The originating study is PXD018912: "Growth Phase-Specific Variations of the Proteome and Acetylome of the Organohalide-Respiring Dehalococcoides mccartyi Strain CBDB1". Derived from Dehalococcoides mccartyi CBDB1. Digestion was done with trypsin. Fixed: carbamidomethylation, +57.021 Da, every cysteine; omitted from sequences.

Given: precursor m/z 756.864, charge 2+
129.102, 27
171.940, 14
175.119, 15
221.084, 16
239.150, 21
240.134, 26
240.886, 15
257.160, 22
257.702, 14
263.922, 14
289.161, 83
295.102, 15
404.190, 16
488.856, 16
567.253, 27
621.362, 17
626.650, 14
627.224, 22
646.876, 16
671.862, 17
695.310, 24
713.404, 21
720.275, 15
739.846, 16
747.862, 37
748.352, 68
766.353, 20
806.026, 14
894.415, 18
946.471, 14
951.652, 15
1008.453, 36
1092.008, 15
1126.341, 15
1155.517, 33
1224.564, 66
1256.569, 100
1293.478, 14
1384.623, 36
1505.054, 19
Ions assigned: y1 (175.119), y2 (289.161), y3 (404.190), y4 (567.253), y5 (695.310), y6 (766.353), y7 (894.415), y8 (1008.453), y9 (1155.517), y10 (1256.569), y11 (1384.623), b2 (257.160), b8 (946.471), b10 (1224.564), b2-H2O (239.150), b2-NH3 (240.134), precursor-H2O²⁺ (747.862), precursor-NH3²⁺ (748.352)
Possible peptides: {"KQTFNQAQYDNR": "very high"}
Modifications: none
Measured neutral mass: 1511.713 Da
Stretches of unproven order: none